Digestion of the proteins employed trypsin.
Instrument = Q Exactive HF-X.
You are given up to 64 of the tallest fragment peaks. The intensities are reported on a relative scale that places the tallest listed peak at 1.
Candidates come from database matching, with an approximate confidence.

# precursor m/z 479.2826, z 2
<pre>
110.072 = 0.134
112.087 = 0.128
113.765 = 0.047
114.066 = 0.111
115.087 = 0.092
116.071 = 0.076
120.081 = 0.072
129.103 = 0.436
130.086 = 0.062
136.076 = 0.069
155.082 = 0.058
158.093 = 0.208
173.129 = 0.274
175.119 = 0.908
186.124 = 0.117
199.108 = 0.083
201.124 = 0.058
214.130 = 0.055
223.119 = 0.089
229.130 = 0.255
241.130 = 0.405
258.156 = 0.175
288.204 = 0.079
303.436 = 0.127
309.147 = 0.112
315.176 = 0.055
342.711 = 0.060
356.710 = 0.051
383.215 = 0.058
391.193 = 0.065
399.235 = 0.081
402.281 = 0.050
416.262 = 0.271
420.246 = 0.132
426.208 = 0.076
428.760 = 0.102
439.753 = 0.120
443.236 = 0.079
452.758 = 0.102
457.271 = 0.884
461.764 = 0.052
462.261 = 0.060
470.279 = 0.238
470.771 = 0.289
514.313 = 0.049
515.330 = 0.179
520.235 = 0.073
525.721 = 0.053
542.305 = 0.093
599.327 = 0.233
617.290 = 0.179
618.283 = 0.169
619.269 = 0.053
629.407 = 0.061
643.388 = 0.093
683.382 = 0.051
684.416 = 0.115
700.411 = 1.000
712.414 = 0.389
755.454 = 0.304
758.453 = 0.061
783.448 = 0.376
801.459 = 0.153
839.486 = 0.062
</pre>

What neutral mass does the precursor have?
956.551 Da, i.e. (m/z − 1.00728) × 2.

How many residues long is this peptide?
The peptide is 9 residues long.

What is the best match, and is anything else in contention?
TRGQVGLAR
How sure: 0.99
Not ruled out: -

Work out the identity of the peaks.
112.09 [Imm-R-17], 158.09 [y1-17], 175.12 [y1], 214.13 [internal-RG], 229.13 [y2-17], 241.13 [b2-17], 258.16 [b2], 315.18 [b3], 356.71 [b7^2], 399.24 [y4-17], 416.26 [y4], 420.25 [y8-17^2], 426.21 [b4-17], 428.76 [y8^2], 443.24 [b4], 470.28 [prec-18^2], 470.77 [prec-17^2], 514.31 [a5], 515.33 [y5], 542.31 [b5], 599.33 [b6], 643.39 [y6], 683.38 [y7-17], 684.42 [a7], 700.41 [y7], 712.41 [b7], 755.45 [a8], 783.45 [b8], 839.49 [y8-17]

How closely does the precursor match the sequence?
m/z (calc) = 479.2831; error = -1.0 ppm.

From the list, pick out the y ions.
y1, y4, y5, y6, y7 and y8.

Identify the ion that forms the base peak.
Ion: y7. m/z: 700.411. Corresponds to the last 7 residues (GQVGLAR), charge 1+.